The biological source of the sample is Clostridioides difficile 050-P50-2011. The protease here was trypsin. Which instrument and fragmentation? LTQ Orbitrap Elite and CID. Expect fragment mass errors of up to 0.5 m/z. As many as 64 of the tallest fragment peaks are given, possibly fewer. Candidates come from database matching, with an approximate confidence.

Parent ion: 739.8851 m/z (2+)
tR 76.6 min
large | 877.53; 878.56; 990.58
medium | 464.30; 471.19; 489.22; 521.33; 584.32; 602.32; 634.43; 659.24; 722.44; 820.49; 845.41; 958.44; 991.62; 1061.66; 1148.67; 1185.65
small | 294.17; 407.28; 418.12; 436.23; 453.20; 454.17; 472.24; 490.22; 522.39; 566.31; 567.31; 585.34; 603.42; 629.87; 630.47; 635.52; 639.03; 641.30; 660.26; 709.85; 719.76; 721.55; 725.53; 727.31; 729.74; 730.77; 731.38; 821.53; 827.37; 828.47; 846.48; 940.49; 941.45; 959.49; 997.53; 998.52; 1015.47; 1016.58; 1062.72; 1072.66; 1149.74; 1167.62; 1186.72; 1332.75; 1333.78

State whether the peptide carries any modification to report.
No reportable modification.

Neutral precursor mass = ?
The expression (m/z − 1.00728) × 2 evaluates to 1477.756 Da.

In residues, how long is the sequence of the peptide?
Number of residues: 14.

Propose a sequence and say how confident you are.
DSQSAIGWIGGIFK (99%)

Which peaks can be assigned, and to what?
294.17: y2 | 407.28: y3 | 418.12: b4 | 464.30: y4 | 471.19: b5-H2O | 489.22: b5 | 490.22: b5+i | 521.33: y5 | 522.39: y5+i | 584.32: b6-H2O | 602.32: b6 | 603.42: b6+i | 634.43: y6 | 635.52: y6+i | 639.03: y12(2+) | 641.30: b7-H2O | 659.24: b7 | 660.26: b7+i | 820.49: y7 | 821.53: y7+i | 827.37: b8-H2O | 845.41: b8 | 846.48: b8+i | 877.53: y8 | 878.56: y8+i | 940.49: b9-H2O | 958.44: b9 | 959.49: b9+i | 990.58: y9 | 991.62: y9+i | 997.53: b10-H2O | 998.52: b10-NH3 | 1015.47: b10 | 1016.58: b10+i | 1061.66: y10 | 1062.72: y10+i | 1072.66: b11 | 1148.67: y11 | 1149.74: y11+i | 1167.62: b12-H2O | 1185.65: b12 | 1186.72: b12+i | 1332.75: b13 | 1333.78: b13+i

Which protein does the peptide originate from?
Peptidoglycan-binding exported protein (SAMEA1402366_02389, A0AB74R4Y5), residues 106 to 119; number of other genes with the same peptide: 4.